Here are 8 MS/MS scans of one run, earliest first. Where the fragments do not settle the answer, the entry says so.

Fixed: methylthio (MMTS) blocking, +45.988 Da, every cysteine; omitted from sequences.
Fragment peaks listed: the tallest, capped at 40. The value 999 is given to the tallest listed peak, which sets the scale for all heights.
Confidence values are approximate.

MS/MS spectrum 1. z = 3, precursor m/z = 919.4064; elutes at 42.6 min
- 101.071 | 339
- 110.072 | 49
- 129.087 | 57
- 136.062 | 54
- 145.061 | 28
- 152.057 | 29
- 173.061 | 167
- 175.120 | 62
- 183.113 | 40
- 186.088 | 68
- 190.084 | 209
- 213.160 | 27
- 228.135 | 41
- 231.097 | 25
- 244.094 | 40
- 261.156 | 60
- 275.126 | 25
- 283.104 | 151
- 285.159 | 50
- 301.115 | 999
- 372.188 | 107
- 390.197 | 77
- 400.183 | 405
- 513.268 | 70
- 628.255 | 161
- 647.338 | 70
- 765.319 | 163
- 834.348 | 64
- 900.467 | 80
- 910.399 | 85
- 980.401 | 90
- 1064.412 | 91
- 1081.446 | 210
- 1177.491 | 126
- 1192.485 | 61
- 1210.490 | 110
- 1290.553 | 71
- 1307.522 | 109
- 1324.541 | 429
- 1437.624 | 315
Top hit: unassigned
Seems to contain ions of: DGQVINETSQHHDDLE, 2+, precursor 918.90. Ions: b(3) (301.12), b(4) (400.18), b(5) (513.27), y(5) (628.26), y(6) (765.32), y(8) (980.40), y(10) (1210.49), y(11) (1324.54), y(12) (1437.62)

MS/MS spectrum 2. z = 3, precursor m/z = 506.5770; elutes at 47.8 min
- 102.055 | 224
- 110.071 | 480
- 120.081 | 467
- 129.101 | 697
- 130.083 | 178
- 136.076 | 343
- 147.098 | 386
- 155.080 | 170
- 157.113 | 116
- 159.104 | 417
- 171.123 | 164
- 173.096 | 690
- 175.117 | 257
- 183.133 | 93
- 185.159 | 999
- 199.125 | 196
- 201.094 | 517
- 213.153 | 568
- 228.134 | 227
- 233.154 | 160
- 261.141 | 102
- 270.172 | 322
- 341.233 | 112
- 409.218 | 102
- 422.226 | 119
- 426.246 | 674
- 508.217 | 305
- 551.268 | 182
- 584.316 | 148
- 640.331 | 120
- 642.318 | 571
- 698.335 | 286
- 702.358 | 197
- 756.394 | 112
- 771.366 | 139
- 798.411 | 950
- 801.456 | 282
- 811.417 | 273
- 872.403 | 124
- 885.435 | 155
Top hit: none found

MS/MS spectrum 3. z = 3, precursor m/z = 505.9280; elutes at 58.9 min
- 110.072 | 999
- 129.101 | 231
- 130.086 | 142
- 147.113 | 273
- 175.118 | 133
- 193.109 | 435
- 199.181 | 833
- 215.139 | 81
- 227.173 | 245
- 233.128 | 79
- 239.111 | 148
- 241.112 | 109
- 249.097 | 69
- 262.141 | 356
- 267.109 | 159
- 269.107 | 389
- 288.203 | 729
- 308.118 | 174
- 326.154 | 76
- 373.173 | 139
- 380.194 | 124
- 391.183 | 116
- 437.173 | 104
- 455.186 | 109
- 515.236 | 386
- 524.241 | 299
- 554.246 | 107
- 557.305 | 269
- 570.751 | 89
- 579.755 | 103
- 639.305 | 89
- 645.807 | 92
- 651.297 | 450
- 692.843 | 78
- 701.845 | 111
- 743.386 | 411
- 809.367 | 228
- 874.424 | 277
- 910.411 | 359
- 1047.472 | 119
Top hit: no confident match

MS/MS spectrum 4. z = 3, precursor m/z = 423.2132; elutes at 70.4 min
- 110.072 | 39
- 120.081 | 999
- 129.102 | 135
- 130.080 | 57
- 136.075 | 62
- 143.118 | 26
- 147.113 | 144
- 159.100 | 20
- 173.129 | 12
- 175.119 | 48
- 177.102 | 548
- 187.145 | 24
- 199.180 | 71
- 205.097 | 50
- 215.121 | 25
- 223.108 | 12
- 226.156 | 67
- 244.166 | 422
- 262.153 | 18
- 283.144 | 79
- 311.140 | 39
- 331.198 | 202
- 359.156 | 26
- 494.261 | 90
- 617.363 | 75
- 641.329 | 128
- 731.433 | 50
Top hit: unassigned

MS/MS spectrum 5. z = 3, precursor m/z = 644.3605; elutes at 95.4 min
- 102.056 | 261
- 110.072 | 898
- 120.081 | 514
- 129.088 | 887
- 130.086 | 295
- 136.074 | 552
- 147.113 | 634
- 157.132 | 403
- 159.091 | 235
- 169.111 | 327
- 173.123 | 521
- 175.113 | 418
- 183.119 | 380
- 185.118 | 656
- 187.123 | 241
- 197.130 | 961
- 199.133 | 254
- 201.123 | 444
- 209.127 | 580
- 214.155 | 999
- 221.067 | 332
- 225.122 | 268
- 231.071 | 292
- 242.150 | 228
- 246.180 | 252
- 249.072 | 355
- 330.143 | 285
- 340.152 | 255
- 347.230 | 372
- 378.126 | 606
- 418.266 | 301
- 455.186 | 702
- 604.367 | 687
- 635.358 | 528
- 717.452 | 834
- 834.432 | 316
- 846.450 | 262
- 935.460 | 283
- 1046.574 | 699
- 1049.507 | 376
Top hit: no peptide assigned

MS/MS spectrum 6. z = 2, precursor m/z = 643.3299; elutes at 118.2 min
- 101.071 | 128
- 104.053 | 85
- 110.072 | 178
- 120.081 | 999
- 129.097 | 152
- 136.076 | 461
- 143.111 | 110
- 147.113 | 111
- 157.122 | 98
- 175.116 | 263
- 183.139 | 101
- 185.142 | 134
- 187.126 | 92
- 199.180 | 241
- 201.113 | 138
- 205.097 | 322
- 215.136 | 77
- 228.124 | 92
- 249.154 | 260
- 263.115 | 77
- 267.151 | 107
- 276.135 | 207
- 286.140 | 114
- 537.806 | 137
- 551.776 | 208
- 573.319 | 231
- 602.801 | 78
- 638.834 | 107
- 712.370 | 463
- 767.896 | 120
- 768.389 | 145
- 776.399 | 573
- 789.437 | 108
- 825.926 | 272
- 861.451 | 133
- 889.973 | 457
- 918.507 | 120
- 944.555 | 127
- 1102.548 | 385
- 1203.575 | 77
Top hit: none found

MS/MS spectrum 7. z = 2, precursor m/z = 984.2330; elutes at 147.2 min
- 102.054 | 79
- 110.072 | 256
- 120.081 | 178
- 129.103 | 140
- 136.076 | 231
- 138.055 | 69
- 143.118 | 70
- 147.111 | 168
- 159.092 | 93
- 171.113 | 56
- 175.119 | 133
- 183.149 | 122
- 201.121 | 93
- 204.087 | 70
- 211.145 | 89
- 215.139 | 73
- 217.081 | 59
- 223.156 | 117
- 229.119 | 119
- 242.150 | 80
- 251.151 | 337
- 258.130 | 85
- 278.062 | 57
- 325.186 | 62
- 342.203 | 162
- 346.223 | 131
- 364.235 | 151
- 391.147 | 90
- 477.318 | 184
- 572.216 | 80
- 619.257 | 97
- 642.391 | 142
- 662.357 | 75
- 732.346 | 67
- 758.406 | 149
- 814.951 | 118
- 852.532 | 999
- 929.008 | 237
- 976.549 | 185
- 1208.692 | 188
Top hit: unidentified

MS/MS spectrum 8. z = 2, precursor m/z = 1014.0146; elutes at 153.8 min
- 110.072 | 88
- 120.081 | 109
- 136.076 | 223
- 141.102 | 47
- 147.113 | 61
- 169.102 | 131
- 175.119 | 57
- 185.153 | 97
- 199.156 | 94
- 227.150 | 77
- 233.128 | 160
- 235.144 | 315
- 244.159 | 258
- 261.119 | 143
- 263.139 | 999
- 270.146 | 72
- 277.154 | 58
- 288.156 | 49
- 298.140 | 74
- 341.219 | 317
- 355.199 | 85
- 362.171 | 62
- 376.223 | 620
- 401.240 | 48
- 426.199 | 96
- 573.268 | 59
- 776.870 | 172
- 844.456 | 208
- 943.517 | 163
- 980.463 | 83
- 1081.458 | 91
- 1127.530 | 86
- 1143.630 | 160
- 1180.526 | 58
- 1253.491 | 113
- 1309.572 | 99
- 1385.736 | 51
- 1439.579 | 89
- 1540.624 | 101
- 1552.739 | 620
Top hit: VYLVPAEQFTMEFVEPK
Match confidence: 0.90
Bond coverage: 6 of 16
Species: Gallus gallus
Order taken from the database: V1-Y2, P5-Q8, T10-P16
Peaks accounted for: immonium F (120.08), immonium Y (136.08), y(1) (147.11), a(2) (235.14), b(2) (263.14), int. YL (277.15), int. PAE (298.14), y(3)-H2O (355.20), b(3) (376.22), int. PAEQ (426.20), int. PAEQF (573.27), y(13)^2 (776.87), y(8) (980.46), y(9) (1127.53), y(13) (1552.74)

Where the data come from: The sample analysed here came from Gallus gallus. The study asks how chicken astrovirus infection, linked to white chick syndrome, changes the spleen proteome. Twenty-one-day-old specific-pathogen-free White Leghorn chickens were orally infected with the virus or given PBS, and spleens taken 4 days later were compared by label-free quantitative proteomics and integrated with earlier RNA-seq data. The sample: strain: specific-pathogen-free White Leghorn; material: spleen; time: 4 days post-infection. Cleaved with trypsin. The experiment used Q Exactive as its mass spectrometer.